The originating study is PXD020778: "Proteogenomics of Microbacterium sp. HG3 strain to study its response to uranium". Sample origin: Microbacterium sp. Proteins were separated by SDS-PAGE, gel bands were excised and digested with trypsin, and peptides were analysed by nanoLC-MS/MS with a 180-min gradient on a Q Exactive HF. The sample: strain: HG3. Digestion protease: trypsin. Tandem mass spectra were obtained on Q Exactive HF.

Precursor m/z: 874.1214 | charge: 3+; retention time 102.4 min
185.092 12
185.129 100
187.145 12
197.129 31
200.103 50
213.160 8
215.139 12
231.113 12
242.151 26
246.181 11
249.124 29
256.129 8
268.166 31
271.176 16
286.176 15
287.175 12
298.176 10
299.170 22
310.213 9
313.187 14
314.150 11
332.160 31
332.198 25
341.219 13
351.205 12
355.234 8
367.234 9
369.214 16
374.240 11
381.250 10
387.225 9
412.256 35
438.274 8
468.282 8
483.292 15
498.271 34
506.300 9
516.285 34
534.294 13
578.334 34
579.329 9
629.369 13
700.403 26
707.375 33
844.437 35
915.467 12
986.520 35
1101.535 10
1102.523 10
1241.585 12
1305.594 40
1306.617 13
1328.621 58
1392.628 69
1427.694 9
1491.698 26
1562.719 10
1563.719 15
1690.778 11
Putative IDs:
- ALFTTIAVLGAAVSGM(ox)DAAHEGFQVK	confident
Modifications: oxidation on M16; Mass error: +2.2 ppm; Matched intensity: 75%; Residues the ladder does not order: A1-L2, I6-L9, G10-A11, G15-M16, G22-F23, V25-K26
Fragment annotation: [(246.18, "y2"), (374.24, "y3"), (578.33, "y5"), (707.38, "y6"), (844.44, "y7"), (915.47, "y8"), (986.52, "y9"), (1101.54, "y10"), (1305.59, "y12"), (1392.63, "y13"), (1491.70, "y14"), (1562.72, "y15"), (1690.78, "y17"), (185.13, "b2"), (332.20, "b3"), (534.29, "b5"), (1328.62, "y13-CH4SO"), (1427.69, "y14-CH4SO"), (516.29, "b5-H2O"), (629.37, "b6-H2O"), (700.40, "b7-H2O"), (506.30, "a5"), (187.15, "internal TI-CO"), (197.13, "internal TI-H2O"), (200.10, "internal GAA"), (213.16, "internal VL"), (215.14, "internal TI"), (231.11, "internal FT-H2O"), (242.15, "internal LGA"), (249.12, "internal FT"), (268.17, "internal TIA-H2O"), (286.18, "internal TIA"), (299.17, "internal GAAV"), (313.19, "internal LGAA"), (341.22, "internal AVLG"), (387.23, "internal TTIA"), (1563.72, "y15 isotope")]